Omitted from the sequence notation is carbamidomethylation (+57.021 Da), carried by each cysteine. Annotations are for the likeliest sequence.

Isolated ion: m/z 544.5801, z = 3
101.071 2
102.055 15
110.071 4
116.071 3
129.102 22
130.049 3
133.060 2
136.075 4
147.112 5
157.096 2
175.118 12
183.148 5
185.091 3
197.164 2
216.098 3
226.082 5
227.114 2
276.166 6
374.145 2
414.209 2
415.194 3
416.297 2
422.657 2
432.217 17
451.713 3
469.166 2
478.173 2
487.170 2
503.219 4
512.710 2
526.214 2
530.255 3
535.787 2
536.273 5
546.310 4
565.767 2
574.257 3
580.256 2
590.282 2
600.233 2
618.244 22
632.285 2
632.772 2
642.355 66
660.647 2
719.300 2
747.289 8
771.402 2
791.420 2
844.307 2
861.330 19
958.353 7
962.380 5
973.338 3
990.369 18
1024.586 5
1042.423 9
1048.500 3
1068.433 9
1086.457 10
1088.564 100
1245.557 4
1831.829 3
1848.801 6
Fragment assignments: 101.071: Q immonium, 102.055: E immonium, 175.118: y1, 227.114: b2-NH3, 374.145: b7²⁺, 414.209: y3-H2O, 415.194: y3-NH3, 422.657: b8-NH3²⁺, 432.217: y3, 487.170: b9-NH3²⁺, 503.219: b5, 600.233: b6-H2O, 618.244: b6, 642.355: y5, 747.289: b7, 771.402: y6, 844.307: b8-NH3, 861.330: b8, 962.380: a9, 973.338: b9-NH3, 990.369: b9
Likeliest peptide: SRDSGDENEPIQER
Match probability: 99%
Alternative assignments: nothing close
Elemental formula: C63H102N22O29
Error: +0.1 ppm
Intensity explained: 44%
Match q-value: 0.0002
Organism: Homo sapiens
Observed mass: 1630.718 Da
Residues whose order the peaks leave open: S1-G5, P10-I11, Q12-E13

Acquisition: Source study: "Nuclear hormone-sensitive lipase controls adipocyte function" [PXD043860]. Taxon: Homo sapiens. Protein cleavage by trypsin. Data acquired on Q Exactive. Where isotope peaks gave a fragment's charge, it was converted to its singly charged m/z.